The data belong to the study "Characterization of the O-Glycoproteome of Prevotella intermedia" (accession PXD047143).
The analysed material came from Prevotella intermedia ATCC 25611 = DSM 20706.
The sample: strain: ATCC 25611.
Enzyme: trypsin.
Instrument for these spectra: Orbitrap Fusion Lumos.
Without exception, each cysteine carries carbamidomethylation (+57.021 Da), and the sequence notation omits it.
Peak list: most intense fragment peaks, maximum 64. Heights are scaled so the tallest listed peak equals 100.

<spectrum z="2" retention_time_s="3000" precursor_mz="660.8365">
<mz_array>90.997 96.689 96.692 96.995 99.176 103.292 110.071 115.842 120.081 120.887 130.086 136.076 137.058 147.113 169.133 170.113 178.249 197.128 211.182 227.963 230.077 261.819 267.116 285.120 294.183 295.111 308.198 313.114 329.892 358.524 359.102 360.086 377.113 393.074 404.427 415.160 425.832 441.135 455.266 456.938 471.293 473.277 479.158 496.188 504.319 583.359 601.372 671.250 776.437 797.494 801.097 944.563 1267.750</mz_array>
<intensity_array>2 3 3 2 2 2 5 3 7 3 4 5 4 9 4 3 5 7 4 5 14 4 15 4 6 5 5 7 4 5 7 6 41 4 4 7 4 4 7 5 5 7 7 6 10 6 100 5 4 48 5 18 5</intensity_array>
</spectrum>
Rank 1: DNM[Oxidation]FPVPPLFK
Confidence: 99%
Next best: n/a
Modifications: oxidation on M3; Calculated mass: 1319.6584 Da; Precursor mass error: +0.0 ppm; Explained intensity: 69%; Cleavages seen: 7 of 10; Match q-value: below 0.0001; Precursor neutral mass: 1319.658 Da; Residues whose order the peaks leave open: D1-N2, P5-V6, P8-L9
Explained peaks:
y1 +K 147.113
y2 +F 294.183
y4 +PL 504.319
y5 +P 601.372
y7 +PV 797.494
y8 +F 944.563
b2 +DN 230.077
b3 +M[Oxidation] 377.113
y1-NH3 130.086
b3-CH4SO 313.114
b3-H2O 359.102
b3-NH3 360.086
int. PV-CO 169.133
int. PV 197.128
int. M[Oxidation]F-CO 267.116
int. M[Oxidation]F 295.111
int. PPL 308.198
int. PPLF 455.266
F immonium 120.081